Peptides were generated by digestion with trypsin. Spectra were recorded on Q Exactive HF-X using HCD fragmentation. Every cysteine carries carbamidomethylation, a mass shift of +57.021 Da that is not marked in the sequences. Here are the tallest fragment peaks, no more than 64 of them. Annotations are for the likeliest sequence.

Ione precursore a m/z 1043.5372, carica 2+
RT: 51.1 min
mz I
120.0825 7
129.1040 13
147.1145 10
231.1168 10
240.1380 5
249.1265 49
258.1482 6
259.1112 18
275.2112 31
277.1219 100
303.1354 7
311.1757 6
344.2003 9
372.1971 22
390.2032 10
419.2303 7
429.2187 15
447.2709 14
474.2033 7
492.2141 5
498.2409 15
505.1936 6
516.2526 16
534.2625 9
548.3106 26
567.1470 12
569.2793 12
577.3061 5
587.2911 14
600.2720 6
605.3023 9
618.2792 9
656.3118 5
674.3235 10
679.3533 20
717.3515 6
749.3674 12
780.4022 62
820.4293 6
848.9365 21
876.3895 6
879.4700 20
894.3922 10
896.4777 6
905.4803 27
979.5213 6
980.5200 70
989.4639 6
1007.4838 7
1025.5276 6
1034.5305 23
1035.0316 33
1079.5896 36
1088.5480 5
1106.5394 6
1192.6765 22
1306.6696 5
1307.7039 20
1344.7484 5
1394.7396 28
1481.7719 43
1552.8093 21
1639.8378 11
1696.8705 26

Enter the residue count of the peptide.
The peptide is 20 residues long.

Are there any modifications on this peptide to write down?
No, there is none to report.

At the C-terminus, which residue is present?
Lysine, i.e. K.

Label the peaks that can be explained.
120.08 [Imm-F], 129.10 [y1-H2O], 147.11 [y1], 240.14 [IGS-H2O internal], 249.13 [a2], 258.15 [IGS internal], 259.11 [b2-H2O], 275.21 [y2], 277.12 [b2], 303.14 [GSAS internal], 372.20 [b3-H2O], 390.20 [b3], 429.22 [b4-H2O], 516.25 [b5-H2O], 534.26 [b5], 548.31 [y5], 577.31 [a6], 587.29 [b6-H2O], 605.30 [b6], 674.32 [b7-H2O], 679.35 [y6], 780.40 [y7], 820.43 [y16++], 848.94 [y17++], 876.39 [b9-H2O], 879.47 [y8], 894.39 [b9], 896.48 [y18-H2O++], 905.48 [y18++], 980.52 [y9], 989.46 [b10-H2O], 1007.48 [b10], 1034.53 [parent-H2O++], 1035.03 [parent-NH3++], 1079.59 [y10], 1088.55 [b11-H2O], 1192.68 [y11], 1306.67 [b13], 1307.70 [y12], 1394.74 [y13], 1481.77 [y14], 1552.81 [y15], 1639.84 [y16], 1696.87 [y17]

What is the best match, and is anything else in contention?
#1 EFIGSASSDLVTVTMTGDKK, 0.99

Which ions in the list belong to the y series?
y1, y2, y5, y6, y7, y8, y9, y10, y11, y12, y13, y14, y15, y16, y17 and y18.

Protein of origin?
Nucleoid-associated protein RAK27_12075 (RAK27_12075, A0AAW9K6Q2, Carnobacterium maltaromaticum), residues 32 to 51.

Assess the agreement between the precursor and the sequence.
The calculated m/z is 1043.5223, so the error is +14.3 ppm.

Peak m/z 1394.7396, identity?
m/z 1394.7396 represents y13, namely the last 13 residues (SDLVTVTMTGDKK), charge 1+.